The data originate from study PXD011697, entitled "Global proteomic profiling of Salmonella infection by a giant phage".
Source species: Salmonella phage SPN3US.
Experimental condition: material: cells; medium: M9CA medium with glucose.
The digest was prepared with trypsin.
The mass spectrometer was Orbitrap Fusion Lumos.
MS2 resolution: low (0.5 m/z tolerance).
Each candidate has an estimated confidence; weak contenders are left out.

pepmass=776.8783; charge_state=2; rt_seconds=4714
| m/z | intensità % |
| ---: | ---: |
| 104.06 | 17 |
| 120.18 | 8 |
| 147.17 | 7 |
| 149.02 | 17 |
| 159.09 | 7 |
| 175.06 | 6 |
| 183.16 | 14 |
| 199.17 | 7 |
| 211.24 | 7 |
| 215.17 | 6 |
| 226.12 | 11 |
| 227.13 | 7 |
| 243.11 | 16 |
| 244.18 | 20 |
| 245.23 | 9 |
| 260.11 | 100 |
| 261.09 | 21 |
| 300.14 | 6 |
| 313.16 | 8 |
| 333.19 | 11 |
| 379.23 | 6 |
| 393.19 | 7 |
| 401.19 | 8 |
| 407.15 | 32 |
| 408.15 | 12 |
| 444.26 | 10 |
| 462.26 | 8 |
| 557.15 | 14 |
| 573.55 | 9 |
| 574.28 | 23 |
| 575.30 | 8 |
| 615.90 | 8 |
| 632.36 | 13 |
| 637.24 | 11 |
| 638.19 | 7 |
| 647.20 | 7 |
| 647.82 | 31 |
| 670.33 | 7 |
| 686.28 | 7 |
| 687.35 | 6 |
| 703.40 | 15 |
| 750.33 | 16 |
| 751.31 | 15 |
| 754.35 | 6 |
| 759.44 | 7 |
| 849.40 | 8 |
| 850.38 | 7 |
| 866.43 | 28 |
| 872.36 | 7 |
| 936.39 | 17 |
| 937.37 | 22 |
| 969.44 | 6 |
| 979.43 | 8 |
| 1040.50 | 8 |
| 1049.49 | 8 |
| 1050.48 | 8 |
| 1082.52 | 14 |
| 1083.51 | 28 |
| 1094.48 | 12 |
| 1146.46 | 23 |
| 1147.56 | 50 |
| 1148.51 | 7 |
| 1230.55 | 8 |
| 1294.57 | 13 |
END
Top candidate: MQFPISVIEDM[Oxidation]AR
Confidence in the match: 99%
PTMs: oxidation on M11; Chemical formula: C67H109N17O21S2; Theoretical neutral mass: 1551.7425 Da; Error: -0.3 ppm; Protein: Uncharacterized protein (SPN3US_0201, G5DEU4); Observed mass: 1551.742 Da; Order taken from the database: M1-Q2, E9-D10, M11-A12
Peak annotations: 120.18 F immonium, 175.06 y1, 243.11 b2-NH3, 260.11 b2, 379.23 a3, 393.19 y3, 407.15 b3, 408.15 b3 13C, 574.28 y10++, 637.24 y5, 647.82 y11++, 686.28 b6-H2O, 750.33 y6, 849.40 y7, 936.39 y8, 1049.49 y9, 1146.46 y10